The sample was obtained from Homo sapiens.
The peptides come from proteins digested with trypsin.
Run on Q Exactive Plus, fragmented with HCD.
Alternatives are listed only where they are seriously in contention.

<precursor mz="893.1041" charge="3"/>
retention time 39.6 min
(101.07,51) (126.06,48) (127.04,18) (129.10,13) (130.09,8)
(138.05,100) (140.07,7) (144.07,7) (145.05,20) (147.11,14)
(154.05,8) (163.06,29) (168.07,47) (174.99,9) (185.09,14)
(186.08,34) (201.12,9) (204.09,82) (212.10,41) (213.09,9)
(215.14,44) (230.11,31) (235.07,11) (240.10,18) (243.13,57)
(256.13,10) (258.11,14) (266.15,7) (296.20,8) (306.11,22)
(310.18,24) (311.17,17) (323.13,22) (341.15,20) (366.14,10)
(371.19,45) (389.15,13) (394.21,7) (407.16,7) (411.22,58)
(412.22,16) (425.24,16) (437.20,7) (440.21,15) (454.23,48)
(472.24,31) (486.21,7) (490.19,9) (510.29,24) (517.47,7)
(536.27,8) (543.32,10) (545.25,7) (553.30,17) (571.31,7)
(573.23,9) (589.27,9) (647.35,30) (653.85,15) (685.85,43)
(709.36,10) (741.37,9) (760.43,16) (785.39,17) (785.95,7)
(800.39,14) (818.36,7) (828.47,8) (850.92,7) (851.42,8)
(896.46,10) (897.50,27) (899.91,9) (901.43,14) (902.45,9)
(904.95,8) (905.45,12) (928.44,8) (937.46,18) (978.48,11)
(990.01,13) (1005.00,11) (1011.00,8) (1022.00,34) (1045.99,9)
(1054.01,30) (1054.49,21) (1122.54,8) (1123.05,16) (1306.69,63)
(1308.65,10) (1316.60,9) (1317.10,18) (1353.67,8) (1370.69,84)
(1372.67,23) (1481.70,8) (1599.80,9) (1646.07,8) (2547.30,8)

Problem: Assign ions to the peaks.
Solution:
147.11: y1
310.18: y2
411.22: y3
510.29: y4
647.35: y5
760.43: y6
897.50: y7
1370.69: y11
685.85: y11++
1599.80: y13
850.92: y14++
1054.01: y18++
243.13: b2
371.19: b3
472.24: b4
571.31: b5
129.10: y1-H2O
130.09: y1-NH3
1306.69: y11-CH4SO
1353.67: y11-NH3
653.85: y11-CH4SO++
1481.70: y12-NH3
741.37: y12-NH3++
928.44: y16-NH3++
1022.00: y18-CH4SO++
454.23: b4-H2O
553.30: b5-H2O
215.14: a2
543.32: a5
306.11: internal SM(+15.99)A
407.16: internal SM(+15.99)AT
101.07: immonium Q
851.42: y14++ isotope

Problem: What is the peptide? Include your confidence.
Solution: LEQTVSM(+15.99)ATTTQPM(+15.99)TQHLHVTYK
P(correct): 99%

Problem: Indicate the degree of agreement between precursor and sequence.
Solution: The computed m/z is 893.1035; the error is therefore +0.6 ppm.

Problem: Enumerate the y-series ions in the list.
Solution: y1, y2, y3, y4, y5, y6, y7, y11, y13, y14 and y18.

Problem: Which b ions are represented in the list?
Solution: b2, b3, b4 and b5.

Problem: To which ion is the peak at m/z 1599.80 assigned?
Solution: The ion y13 gives the peak at m/z 1599.80; it corresponds to the last 13 residues (TQPMTQHLHVTYK), charge 1+.